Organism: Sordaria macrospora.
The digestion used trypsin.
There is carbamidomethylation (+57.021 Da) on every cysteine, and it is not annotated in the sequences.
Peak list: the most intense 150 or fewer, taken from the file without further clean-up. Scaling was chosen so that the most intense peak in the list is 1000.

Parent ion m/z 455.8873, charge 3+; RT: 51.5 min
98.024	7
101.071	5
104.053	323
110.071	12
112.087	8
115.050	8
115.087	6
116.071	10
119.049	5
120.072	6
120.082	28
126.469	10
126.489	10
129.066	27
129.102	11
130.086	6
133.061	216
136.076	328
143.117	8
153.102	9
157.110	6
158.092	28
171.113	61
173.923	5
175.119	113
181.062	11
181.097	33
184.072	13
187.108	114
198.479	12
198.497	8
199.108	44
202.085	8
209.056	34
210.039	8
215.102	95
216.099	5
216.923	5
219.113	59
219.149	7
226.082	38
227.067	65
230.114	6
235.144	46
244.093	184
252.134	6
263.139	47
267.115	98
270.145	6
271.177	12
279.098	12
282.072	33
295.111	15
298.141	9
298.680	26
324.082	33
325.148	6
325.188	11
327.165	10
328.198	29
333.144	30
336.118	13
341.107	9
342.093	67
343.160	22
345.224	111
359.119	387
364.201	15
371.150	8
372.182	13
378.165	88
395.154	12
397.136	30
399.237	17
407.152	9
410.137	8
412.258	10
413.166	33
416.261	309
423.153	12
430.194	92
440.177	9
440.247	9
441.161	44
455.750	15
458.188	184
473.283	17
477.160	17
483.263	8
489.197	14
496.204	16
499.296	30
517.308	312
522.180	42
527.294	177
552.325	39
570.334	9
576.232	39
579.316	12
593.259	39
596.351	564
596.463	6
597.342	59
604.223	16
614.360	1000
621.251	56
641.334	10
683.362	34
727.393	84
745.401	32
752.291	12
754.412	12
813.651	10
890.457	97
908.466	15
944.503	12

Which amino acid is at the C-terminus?
Arginine, i.e. R.

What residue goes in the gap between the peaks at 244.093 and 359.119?
The interval measures 115.026 and matches aspartate (D), residue mass 115.027.

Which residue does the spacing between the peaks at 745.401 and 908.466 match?
Here the gap is 163.065, a match for tyrosine (Y) with its residue mass of 163.063.

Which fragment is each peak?
175.119 y(1) | 345.224 y(3) | 416.261 y(4) | 517.308 y(5) | 614.360 y(6) | 745.401 y(7) | 908.466 y(8) | 244.093 b(2) | 359.119 b(3) | 458.188 b(4) | 621.251 b(5) | 752.291 b(6) | 157.110 y(1)-H2O | 158.092 y(1)-NH3 | 271.177 y(2)-NH3 | 328.198 y(3)-NH3 | 399.237 y(4)-NH3 | 499.296 y(5)-H2O | 596.351 y(6)-H2O | 298.680 y(6)-H2O^2+ | 727.393 y(7)-H2O | 364.201 y(7)-H2O^2+ | 890.457 y(8)-H2O | 226.082 b(2)-H2O | 227.067 b(2)-NH3 | 341.107 b(3)-H2O | 342.093 b(3)-NH3 | 440.177 b(4)-H2O | 441.161 b(4)-NH3 | 604.223 b(5)-NH3 | 216.099 a(2) | 430.194 a(4) | 593.259 a(5) | 129.066 internal AG | 143.117 internal GL-CO | 171.113 internal GL | 181.097 internal PT-H2O | 187.108 internal DV-CO | 199.108 internal PT | 215.102 internal DV | 230.114 internal TAG | 235.144 internal VY-CO | 252.134 internal PTA-H2O | 263.139 internal VY | 267.115 internal YM-CO | 270.145 internal PTA | 295.111 internal YM | 327.165 internal PTAG | 343.160 internal QDV | 378.165 internal DVY | 440.247 internal PTAGL | 101.071 imm. Q | 104.053 imm. M | 112.087 imm. R-NH3 | 136.076 imm. Y

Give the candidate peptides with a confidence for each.
DQDVYMPTAGLR
Estimated confidence: 99%

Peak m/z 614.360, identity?
The peak at m/z 614.360 comes from y(6), that is, the last 6 residues (PTAGLR), charge 1+.

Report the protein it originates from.
Aminopeptidase (SMACR_00380, A0A8S8ZP02), residues 862 to 873.

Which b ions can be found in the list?
b2, b3, b4, b5 and b6.